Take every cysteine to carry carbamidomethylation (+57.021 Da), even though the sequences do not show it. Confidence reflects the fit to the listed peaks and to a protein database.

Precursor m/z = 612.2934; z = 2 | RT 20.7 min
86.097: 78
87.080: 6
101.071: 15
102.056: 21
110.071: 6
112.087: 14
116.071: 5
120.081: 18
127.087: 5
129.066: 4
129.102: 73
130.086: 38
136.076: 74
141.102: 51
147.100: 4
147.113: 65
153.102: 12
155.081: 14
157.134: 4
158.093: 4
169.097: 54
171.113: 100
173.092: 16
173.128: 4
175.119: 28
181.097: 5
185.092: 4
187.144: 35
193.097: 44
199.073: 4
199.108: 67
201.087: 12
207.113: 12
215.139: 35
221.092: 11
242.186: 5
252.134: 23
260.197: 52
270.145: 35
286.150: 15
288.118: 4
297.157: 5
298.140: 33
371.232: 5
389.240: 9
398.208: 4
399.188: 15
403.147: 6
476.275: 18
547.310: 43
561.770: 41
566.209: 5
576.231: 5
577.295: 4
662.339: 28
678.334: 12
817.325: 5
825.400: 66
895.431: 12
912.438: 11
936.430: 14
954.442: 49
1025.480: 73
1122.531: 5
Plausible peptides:
1) TPAQ[+0.9840]YDASELK - very strong, 99%
Molecular formula: C53H82N12O21; Bonds covered: 10 of 10; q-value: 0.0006
Fragment matches:
m/z 147.113: y1
m/z 260.197: y2
m/z 389.240: y3
m/z 476.275: y4
m/z 547.310: y5
m/z 662.339: y6
m/z 825.400: y7
m/z 954.442: y8
m/z 1025.480: y9
m/z 1122.531: y10
m/z 561.770: y10++
m/z 199.108: b2
m/z 270.145: b3
m/z 399.188: b4
m/z 129.102: y1-H2O
m/z 130.086: y1-NH3
m/z 242.186: y2-H2O
m/z 371.232: y3-H2O
m/z 936.430: y8-H2O
m/z 181.097: b2-H2O
m/z 252.134: b3-H2O
m/z 171.113: a2
m/z 141.102: internal-PA-CO
m/z 169.097: internal-PA
m/z 173.092: internal-AQ[+0.9840]-CO
m/z 201.087: internal-AQ[+0.9840]
m/z 288.118: internal-ASE
m/z 298.140: internal-PAQ[+0.9840]
m/z 403.147: internal-DASE
m/z 576.231: internal-PAQ[+0.9840]YD
m/z 86.097: imm(L/I)
m/z 102.056: imm(E)
m/z 136.076: imm(Y)

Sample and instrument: The sample originates from Homo sapiens. The protease used was trypsin. The instrument in this experiment was Q Exactive HF; ions were fragmented by HCD.